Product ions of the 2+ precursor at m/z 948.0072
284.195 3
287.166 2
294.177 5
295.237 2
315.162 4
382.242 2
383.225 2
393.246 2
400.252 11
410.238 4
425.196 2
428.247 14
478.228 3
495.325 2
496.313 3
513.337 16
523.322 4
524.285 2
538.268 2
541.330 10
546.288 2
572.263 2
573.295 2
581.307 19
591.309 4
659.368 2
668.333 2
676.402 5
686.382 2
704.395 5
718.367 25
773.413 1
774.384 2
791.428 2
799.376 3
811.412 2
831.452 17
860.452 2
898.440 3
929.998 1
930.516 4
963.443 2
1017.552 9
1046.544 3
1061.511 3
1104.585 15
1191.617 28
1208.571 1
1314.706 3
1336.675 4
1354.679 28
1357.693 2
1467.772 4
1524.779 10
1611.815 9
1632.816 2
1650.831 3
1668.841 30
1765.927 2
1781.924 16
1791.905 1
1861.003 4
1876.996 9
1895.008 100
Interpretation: ILGSGIYSSSVLHGMVFK
Assignment confidence: 99%
Other candidates: nothing close
PTMs: none
Precursor mass error: -1.3 ppm
Explained intensity: 85%
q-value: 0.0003
Precursor neutral mass: 1894.000 Da
Matched peaks: {"b3": 284.195, "y2": 294.177, "y3": 393.246, "a5": 400.252, "b5-H2O": 410.238, "internal HGMV": 425.196, "b5": 428.247, "a6": 513.337, "b6-H2O": 523.322, "y4": 524.285, "b6": 541.330, "y5": 581.307, "a7": 676.402, "b7-H2O": 686.382, "b7": 704.395, "y6": 718.367, "b8-H2O": 773.413, "b8": 791.428, "y7": 831.452, "b9-H2O": 860.452, "y8": 930.516, "y9": 1017.552, "b11-H2O": 1046.544, "y10": 1104.585, "y11": 1191.617, "b13": 1314.706, "y12-H2O": 1336.675, "y12": 1354.679, "y13": 1467.772, "y14": 1524.779, "y15": 1611.815, "y16-H2O": 1650.831, "y16": 1668.841, "y17": 1781.924, "p": 1895.008}

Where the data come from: Organism(s): Mus musculus. Conditions of this sample: material: sperm from caudal epididymis; time: 8 weeks old; multiplexed genotypes: Tmem232 knockout and wild type. Peptides were produced with trypsin as the protease. Acquisition instrument: timsTOF Pro. Where isotope peaks gave a fragment's charge, it was converted to its singly charged m/z.